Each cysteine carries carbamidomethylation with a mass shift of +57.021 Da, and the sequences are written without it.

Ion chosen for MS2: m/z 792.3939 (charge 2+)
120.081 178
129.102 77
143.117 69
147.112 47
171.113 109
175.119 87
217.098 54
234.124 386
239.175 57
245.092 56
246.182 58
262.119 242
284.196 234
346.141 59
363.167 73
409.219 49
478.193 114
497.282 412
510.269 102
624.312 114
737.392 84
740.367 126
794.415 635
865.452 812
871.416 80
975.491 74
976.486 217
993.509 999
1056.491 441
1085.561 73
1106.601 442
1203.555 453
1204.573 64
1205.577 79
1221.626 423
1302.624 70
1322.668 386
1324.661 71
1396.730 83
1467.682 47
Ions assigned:
y1	175.119
y3	409.219
y4	510.269
y5	624.312
y6	737.392
y7	794.415
y8	865.452
y9	993.509
y10	1106.601
y11	1221.626
y12	1322.668
b2	262.119
b3	363.167
b4	478.193
y9-H2O	975.491
y9-NH3	976.486
b2-NH3	245.092
b3-NH3	346.141
a2	234.124
int GL-CO	143.117
int GL	171.113
immonium F	120.081
Peptide matches:
- NFTDIQAGLNTAYR (99%)
Mods: none
Elemental formula: C69H106N20O23
Explained intensity: 69%
Backbone bonds with an ion: 11 of 13
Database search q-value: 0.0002
From protein: 2-methoxy-6-polyprenyl-1,4-benzoquinol methylase, mitochondrial (COQ5, Q59ZE2)
Protein positions: 198-211
Species: Candida albicans
Observed mass: 1582.773 Da
Residues the ladder does not order: N1-F2, A12-Y13

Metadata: The sample comes from Candida albicans. Experimental condition: strain: T0; genotype: wild type; material: cells; medium: YPD; time: exponential phase (OD 1.0-1.5). Digest: trypsin. These spectra were measured on Q Exactive.